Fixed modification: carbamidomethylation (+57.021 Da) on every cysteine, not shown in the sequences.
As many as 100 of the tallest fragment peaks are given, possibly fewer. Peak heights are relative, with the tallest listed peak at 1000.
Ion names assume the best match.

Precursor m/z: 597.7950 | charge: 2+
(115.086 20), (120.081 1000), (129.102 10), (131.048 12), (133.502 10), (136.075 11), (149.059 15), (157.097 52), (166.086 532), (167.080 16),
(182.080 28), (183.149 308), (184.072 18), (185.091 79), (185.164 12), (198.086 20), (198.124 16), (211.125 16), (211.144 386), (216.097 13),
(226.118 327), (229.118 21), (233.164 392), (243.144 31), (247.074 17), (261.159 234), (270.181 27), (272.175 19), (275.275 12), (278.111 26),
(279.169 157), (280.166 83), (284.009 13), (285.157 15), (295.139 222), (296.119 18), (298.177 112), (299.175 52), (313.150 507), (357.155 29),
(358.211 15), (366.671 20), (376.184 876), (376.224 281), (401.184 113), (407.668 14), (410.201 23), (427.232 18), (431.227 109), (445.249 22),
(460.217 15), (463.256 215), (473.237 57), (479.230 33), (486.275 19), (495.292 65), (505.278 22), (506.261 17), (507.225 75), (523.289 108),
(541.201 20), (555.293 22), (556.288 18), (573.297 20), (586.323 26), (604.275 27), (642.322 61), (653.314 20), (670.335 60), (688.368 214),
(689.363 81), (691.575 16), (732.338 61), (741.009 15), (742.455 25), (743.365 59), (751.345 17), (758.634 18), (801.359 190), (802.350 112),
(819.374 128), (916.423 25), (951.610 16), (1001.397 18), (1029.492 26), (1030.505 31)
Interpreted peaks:
F immonium: 120.08
b3: 376.18
y1: 166.09
int(PQS): 313.15
a2: 233.16
int(PL): 211.14
int(PQ): 226.12
int(PL-CO): 183.15
y3: 376.22
b2: 261.16
int(PQS-H2O): 295.14
y4: 463.26
y6: 688.37
b7-H2O: 801.36
y2: 279.17
b7: 819.37
b7-NH3: 802.35
int(SPL): 298.18
int(PQSPL): 523.29
int(SPL-H2O): 280.17
int(SP): 185.09
b4: 507.23
b6: 732.34
int(SP-CO): 157.10
a4: 479.23
b2-H2O: 243.14
y9-NH3: 1030.51
b5: 604.28
b9: 1029.49
b8: 916.42
int(PQSP): 410.20
y4-H2O: 445.25
int(LD): 229.12
y5-H2O: 573.30
int(QS-H2O): 198.09
int(DM): 247.07
int(SP-H2O): 167.08
int(PQ-CO): 198.12
y3-H2O: 358.21
int(QS): 216.10
Top candidate: FLDMPQSPLF - 99%
Mods: none
Formula: C57H83N11O15S
Calculated mass: 1193.5791 Da
Precursor mass error: -3.0 ppm
Bonds covered: 8 of 9
Species: Homo sapiens
Neutral mass: 1193.575 Da
Order not shown by the fragments: F1-L2

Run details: Taxonomy: Homo sapiens. Fragmentation = HCD.